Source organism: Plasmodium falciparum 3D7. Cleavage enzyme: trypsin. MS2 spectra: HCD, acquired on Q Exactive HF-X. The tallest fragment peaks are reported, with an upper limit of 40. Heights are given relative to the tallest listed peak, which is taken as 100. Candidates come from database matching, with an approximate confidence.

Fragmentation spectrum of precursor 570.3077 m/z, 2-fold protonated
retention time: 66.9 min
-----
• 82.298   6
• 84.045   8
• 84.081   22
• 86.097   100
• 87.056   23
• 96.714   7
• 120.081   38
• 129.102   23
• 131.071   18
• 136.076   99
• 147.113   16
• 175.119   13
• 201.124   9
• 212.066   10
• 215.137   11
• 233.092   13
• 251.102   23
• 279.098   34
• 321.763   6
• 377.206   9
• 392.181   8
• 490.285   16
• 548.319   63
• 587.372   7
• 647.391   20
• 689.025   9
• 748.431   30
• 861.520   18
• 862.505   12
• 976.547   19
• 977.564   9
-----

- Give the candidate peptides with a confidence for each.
  YDLTVPLYR, probability 99%

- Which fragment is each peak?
  86.097 L/I immonium, 136.076 Y immonium, 548.319 y4, 279.098 b2, 748.431 y6, 251.102 a2, 647.391 y5, 976.547 y8, 861.520 y7, 175.119 y1, 215.137 int(LT), 201.124 int(TV), 392.181 b3